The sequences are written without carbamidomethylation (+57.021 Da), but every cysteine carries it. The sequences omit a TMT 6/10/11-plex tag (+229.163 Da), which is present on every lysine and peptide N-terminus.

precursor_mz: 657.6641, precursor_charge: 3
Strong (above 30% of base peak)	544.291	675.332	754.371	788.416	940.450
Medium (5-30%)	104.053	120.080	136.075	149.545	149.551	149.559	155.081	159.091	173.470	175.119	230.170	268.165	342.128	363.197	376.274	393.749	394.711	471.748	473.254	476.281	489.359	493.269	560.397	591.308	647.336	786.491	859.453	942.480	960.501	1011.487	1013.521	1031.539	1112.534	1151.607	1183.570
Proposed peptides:
#1 ENAMIATAWYDLTSR [0.99]
Precursor mass error: -3.3 ppm | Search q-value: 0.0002 | Protein match: Calponin-homology (CH) domain-containing protein (CTHT_0005040, G0RY14) | Protein positions: 701-715 | Taxon: Chaetomium thermophilum | Neutral mass: 1969.970 Da
Explained peaks: 175.119 = y1, 363.197 = y3, 476.281 = y4, 591.308 = y5, 754.371 = y6, 940.450 = y7, 1011.487 = y8, 1112.534 = y9, 1183.570 = y10, 473.254 = b2, 544.291 = b3, 675.332 = b4, 788.416 = b5, 859.453 = b6, 960.501 = b7, 1031.539 = b8, 1013.521 = b8-H2O, 647.336 = a4, 104.053 = immonium M, 136.075 = immonium Y, 159.091 = immonium W, 230.170 = whole tag

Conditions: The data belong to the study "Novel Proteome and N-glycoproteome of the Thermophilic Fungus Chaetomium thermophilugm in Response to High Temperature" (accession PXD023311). Sample from Thermochaetoides thermophila. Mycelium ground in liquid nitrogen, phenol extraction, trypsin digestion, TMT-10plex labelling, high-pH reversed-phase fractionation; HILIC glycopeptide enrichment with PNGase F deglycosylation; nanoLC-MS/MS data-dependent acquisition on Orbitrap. Digested with trypsin. Tandem mass spectra were obtained on Q Exactive Plus by means of HCD fragmentation.